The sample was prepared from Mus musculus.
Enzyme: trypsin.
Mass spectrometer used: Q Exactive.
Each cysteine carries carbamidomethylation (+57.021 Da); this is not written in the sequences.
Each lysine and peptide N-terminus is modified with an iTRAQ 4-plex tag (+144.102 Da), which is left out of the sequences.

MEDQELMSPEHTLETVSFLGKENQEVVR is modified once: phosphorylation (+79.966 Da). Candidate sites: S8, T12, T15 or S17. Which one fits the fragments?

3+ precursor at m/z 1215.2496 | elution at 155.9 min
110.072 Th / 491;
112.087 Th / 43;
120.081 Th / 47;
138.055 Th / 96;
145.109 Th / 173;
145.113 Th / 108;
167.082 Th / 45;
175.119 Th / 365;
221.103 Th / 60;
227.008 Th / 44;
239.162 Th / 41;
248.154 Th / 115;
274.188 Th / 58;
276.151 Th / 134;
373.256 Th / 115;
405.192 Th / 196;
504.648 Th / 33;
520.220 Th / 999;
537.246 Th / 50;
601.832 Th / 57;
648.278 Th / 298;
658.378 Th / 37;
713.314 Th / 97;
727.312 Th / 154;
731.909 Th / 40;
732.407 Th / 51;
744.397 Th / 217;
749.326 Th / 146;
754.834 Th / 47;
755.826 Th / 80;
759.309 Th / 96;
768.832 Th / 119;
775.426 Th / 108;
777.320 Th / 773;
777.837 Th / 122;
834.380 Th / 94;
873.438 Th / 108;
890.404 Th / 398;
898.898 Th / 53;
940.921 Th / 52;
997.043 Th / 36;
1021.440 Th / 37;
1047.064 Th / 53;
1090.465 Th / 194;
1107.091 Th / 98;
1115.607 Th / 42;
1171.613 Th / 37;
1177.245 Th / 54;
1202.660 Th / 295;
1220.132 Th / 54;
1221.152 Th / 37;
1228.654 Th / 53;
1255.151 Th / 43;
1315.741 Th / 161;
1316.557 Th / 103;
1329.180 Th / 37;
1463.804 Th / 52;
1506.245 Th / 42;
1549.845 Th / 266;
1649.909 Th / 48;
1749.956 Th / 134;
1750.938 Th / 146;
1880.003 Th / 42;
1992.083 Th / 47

With the modification on S8 there is a fit to y17(2+) at 1047.064, y18(2+) at 1115.607 and y20(2+) at 1228.654; with it on T12 there is not. Compatible with y17(2+) at 1047.064, y20(2+) at 1228.654 and y14 at 1749.956: S8. Not compatible: T15. Supporting ion data: y12(2+) at 775.426, y12 at 1549.845 and y14 at 1749.956. Fit: S8, not S17. The site is S8: MEDQELMS(+79.97)PEHTLETVSFLGKENQEVVR.

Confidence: 99%
Marked peaks: 110.072 immonium H, 112.087 immonium R-NH3, 120.081 immonium F, 145.109 tag ion, 175.119 y1, 248.154 a1, 274.188 y2, 276.151 b1, 373.256 y3, 405.192 b2, 520.220 b3, 601.832 y9(2+), 648.278 b4, 658.378 y10(2+), 727.312 b11-H3PO4(2+), 731.909 y11(2+), 732.407 y11(2+) M+1, 744.397 y6, 749.326 a5, 759.309 b5-H2O, 775.426 y12(2+), 777.320 b5, 777.837 b12-H3PO4(2+), 834.380 b13-H3PO4(2+), 873.438 y7, 890.404 b6, 898.898 b14-H3PO4(2+), 1021.440 b7, 1047.064 y17(2+), 1090.465 b8-H3PO4, 1107.091 y18-NH3(2+), 1115.607 y18(2+), 1171.613 y19-NH3(2+), 1202.660 y9, 1220.132 y20-NH3(2+), 1228.654 y20(2+), 1315.741 y10, 1316.557 b10-H3PO4, 1549.845 y12, 1749.956 y14, 1992.083 y16